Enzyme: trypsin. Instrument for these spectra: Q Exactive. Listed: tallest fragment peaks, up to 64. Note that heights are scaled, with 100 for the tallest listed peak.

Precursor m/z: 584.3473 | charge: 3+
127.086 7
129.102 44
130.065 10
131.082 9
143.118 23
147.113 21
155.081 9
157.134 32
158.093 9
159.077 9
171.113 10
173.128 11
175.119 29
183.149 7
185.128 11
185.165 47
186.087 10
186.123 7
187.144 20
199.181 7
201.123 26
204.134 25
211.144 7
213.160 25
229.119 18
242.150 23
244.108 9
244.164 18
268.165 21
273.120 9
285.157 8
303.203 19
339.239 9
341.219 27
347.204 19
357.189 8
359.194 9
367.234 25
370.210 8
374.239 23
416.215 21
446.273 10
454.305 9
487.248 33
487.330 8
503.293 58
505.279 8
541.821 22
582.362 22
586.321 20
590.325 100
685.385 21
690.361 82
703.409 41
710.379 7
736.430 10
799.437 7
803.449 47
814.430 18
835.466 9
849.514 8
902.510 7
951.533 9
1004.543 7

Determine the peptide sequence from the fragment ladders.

A neutral mass of 1750.020 Da follows from the precursor at m/z 584.3473 with charge 3+.

y fragments, read from the C-terminus, starting with one water and one proton (19.018):
y1 147.113: +128.095 = K
y2 204.134: +57.021 = G
y3 303.203: +99.069 = V
y4 374.239: +71.036 = A
y5 505.279: +131.040 = M
y7 690.361: +185.082 = a gap that could be A + N, or G + Q
y8 803.449: +113.088 = L/I
y9 902.510: +99.061 = V
Going from the last y ion to the whole peptide (MH+): 848.52 = an unread stretch

b series, N-terminal end first, starting from the mass of a proton (1.007):
b2 213.160: +212.153 = a gap that could be L/I + V
b3 341.219: +128.059 = Q
b4 454.305: +113.086 = L/I
b5 582.362: +128.057 = Q
b7 736.430: +154.068 = a gap that could be G + P
b8 849.514: +113.084 = L/I

Together the steps give <212.153>QLQ<154.068>LVL<185.082>MAVGK, with each open stretch written as its mass. L stands for leucine or isoleucine, which have the same mass.

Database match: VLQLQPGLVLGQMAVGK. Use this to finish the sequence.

212.153: VL, 212.152 by calculation
154.068: PG, 154.074 by calculation
185.082: GQ, 185.080 by calculation
Whole peptide: calculated 1750.018 Da, measured 1750.020.

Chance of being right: 0.99
Ion assignments:
  129.102 y1-H2O
  147.113 y1
  185.165 a2
  186.123 y2-H2O
  204.134 y2
  213.160 b2
  268.165 internal PGL
  303.203 y3
  341.219 b3
  367.234 internal PGLV
  370.210 internal QLQ
  374.239 y4
  454.305 b4
  505.279 y5
  582.362 b5
  690.361 y7
  736.430 b7
  803.449 y8
  849.514 b8
  902.510 y9